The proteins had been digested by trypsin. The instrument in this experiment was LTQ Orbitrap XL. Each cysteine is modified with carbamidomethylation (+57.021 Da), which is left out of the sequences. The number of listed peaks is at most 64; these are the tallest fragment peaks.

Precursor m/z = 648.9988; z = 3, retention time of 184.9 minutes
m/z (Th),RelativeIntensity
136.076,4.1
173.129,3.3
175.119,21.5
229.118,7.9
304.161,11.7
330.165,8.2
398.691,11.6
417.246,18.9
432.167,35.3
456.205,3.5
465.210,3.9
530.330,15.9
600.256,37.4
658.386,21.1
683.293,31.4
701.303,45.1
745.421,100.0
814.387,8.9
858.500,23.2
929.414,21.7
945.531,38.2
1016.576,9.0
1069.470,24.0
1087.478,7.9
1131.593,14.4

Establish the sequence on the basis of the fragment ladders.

From precursor m/z 648.9988 and charge 3+, the neutral mass comes to 1943.975 Da.

y ladder, read from the C-terminal end, beginning with water plus a proton (19.018):
y1 175.119: +156.101 = R
y2 304.161: +129.042 = E
y3 417.246: +113.085 = L/I
y4 530.330: +113.084 = L/I
y5 658.386: +128.056 = Q
y6 745.421: +87.035 = S
y7 858.500: +113.079 = L/I
y8 945.531: +87.031 = S
y9 1016.576: +71.045 = A
y10 1131.593: +115.017 = D
What is left from the last y ion to MH+: 813.39 = residues left unassigned

Reading from the N-terminal end, the b series starts at a proton (1.007):
b ion 432.167: +431.160 = residues left unassigned
b ion 600.256: +168.089 = a gap (could be A + P, in either order)
b ion 701.303: +101.047 = T
b ion 814.387: +113.084 = L/I
b ion 929.414: +115.027 = D
b ion 1087.478: +158.064 = a gap (could be A + S, or G + T, in either order)

These steps get as far as <431.160><168.089>TLDASLSQLLER, leaving the gaps open. Mass does not tell L from I, so L stands for either.

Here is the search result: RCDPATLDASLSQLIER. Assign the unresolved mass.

431.160: RC(+57.02)D, 431.159 by calculation
168.089: PA, 168.090 by calculation
The whole peptide comes to 1943.973 Da, against 1943.975 measured.

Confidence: 0.99
What each peak is: 175.119 -> y1 | 229.118 -> internal LD | 304.161 -> y2 | 330.165 -> internal TLD | 398.691 -> b7-18^2 | 417.246 -> y3 | 432.167 -> b3 | 456.205 -> b8-18^2 | 465.210 -> b8^2 | 530.330 -> y4 | 600.256 -> b5 | 658.386 -> y5 | 683.293 -> b6-18 | 701.303 -> b6 | 745.421 -> y6 | 814.387 -> b7 | 858.500 -> y7 | 929.414 -> b8 | 945.531 -> y8 | 1016.576 -> y9 | 1069.470 -> b10-18 | 1087.478 -> b10 | 1131.593 -> y10